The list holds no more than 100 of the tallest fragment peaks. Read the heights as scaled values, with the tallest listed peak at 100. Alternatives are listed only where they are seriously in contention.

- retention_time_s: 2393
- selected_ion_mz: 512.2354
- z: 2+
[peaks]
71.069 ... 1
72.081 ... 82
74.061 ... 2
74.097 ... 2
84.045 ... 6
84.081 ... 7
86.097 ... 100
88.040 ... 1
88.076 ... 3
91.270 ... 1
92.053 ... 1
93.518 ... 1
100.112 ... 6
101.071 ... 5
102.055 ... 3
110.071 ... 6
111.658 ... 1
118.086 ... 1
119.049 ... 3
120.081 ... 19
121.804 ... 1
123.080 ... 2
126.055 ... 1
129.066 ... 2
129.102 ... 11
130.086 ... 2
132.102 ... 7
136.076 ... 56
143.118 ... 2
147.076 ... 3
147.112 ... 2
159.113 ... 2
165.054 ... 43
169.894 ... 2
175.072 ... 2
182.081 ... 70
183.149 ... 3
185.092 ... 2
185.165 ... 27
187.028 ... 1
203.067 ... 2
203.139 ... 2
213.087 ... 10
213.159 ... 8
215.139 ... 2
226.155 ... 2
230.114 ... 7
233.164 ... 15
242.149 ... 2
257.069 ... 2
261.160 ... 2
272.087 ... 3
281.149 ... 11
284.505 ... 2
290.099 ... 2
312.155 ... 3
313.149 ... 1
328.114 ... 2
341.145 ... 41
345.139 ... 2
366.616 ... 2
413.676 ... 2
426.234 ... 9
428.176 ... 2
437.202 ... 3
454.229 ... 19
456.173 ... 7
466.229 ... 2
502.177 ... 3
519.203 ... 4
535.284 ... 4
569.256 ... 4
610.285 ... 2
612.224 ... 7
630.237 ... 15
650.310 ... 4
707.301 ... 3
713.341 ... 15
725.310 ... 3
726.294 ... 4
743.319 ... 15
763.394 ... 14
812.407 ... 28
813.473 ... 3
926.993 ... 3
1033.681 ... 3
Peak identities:
72.081  Imm-V
84.045  Imm-Q-NH3
86.097  Imm-L/I
88.040  Imm-D
101.071  Imm-Q
136.076  Imm-Y
147.076  a2
175.072  b2
182.081  y1
185.092  int(DP-CO)
185.165  int(LV-CO)
203.067  int(SD)
213.087  int(DP)
213.159  int(LV)
242.149  int(QL)
272.087  b3-H2O
281.149  y2
290.099  b3
328.114  int(DPD)
341.145  int(PDQ)
454.229  int(PDQL)
456.173  int(DPDQ)
502.177  b5
612.224  b6-H2O
630.237  b6
725.310  b7-H2O
726.294  b7-NH3
743.319  b7
Likeliest peptide: SSDPDQLVY (99%)
Modifications: none
Formula: C44H66N10O18
Precursor error: +0.6 ppm
Intensity explained: 64%
Protein match: Integrin alpha-7 (ITGA7, Q13683)
Position in protein: 277-285
Species: Homo sapiens
Observed mass: 1022.456 Da
Order not shown by the fragments: P4-D5

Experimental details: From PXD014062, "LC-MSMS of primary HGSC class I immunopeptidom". The material is from Homo sapiens. Sample details: material: ovarian tumor tissue; clinical group: high-grade serous ovarian carcinoma; extract: MHC class I immunoprecipitated peptides (W6/32). Protease digestion: not performed. The instrument was Q Exactive HF.